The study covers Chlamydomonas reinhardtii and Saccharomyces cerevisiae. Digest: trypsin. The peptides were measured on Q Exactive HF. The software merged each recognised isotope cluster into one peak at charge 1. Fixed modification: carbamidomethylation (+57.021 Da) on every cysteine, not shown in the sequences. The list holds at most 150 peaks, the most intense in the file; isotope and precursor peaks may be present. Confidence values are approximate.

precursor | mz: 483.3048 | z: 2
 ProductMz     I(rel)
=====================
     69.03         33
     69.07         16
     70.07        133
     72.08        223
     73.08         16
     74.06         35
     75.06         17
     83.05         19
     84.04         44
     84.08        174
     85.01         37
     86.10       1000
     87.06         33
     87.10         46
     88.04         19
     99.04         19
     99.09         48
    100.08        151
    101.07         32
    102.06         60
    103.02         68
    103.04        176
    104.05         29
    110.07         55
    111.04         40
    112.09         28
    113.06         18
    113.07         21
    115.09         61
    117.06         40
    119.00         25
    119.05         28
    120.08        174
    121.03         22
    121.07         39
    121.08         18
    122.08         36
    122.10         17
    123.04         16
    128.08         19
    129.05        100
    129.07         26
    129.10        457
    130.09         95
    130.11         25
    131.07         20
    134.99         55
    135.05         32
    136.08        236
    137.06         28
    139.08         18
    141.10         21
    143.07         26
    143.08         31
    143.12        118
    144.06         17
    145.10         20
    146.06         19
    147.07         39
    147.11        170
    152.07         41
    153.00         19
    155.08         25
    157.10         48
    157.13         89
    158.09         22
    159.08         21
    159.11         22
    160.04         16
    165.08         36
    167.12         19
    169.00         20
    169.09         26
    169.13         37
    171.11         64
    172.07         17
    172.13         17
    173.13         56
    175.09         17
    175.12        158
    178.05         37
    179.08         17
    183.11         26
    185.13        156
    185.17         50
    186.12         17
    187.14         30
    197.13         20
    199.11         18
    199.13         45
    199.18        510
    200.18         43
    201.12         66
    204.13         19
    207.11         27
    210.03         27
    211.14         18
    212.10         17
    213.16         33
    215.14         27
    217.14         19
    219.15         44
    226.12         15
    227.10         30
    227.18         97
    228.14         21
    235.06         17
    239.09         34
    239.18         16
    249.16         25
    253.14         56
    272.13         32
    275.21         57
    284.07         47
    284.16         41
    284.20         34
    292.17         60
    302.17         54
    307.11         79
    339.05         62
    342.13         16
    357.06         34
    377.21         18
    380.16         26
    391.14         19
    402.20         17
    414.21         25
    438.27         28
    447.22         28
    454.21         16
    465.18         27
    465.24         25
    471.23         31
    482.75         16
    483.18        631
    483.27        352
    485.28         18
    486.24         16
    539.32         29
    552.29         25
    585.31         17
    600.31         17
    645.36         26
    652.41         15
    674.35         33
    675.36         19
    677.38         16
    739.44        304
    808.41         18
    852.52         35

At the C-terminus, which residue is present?
Lysine, i.e. K.

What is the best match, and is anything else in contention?
IISLTYKK (prob. 98%)

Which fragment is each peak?
147.11 y1, 275.21 y2, 438.27 y3, 539.32 y4, 652.41 y5, 739.44 y6, 852.52 y7, 227.18 b2, 129.10 y1-18, 130.09 y1-17, 199.18 a2, 284.16 internal-SLT-18, 302.17 internal-SLT, 74.06 immonium T, 84.08 immonium K-17, 86.10 immonium L/I, 136.08 immonium Y, 87.10 immonium L/I M+1, 130.11 y1-18 M+1, 200.18 a2 M+1